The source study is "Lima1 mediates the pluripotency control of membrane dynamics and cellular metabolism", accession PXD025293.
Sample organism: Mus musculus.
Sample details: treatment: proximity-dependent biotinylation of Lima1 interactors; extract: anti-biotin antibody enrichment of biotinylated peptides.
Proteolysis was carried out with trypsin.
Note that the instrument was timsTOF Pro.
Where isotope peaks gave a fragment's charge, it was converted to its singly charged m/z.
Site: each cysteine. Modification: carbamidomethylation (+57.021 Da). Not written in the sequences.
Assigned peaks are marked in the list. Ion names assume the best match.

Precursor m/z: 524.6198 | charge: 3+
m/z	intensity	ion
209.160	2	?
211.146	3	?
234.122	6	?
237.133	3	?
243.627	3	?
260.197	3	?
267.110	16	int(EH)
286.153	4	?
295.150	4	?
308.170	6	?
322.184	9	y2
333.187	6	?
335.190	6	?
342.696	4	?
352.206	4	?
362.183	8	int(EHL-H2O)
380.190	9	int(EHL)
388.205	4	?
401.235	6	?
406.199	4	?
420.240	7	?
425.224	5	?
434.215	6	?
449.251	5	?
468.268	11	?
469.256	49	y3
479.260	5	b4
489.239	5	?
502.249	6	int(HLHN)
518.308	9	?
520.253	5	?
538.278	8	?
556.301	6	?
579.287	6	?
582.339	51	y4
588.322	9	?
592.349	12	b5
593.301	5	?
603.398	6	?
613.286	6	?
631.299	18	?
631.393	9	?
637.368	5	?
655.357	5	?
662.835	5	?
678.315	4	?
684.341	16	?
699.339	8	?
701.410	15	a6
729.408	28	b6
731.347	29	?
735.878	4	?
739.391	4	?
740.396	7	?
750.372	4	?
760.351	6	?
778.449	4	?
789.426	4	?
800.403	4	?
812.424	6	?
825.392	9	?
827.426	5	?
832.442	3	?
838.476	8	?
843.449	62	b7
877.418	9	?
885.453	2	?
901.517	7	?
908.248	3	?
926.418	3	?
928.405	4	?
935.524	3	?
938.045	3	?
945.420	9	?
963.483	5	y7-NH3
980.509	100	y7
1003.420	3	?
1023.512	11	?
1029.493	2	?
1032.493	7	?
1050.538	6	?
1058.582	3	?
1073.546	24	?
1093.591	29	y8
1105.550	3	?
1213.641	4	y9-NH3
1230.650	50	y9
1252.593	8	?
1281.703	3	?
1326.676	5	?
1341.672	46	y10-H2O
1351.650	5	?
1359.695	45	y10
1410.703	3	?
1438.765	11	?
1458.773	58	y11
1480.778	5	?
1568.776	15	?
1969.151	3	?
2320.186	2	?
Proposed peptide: LVEHLHNFIFFR, probability 0.99
Modified residues: none; Chemical formula: C77H110N20O16; Mass error: -2.1 ppm; Explained intensity: 55%; Cleavages seen: 10 of 11; Protein: ATP-binding cassette sub-family D member 3 (Abcd3, P55096)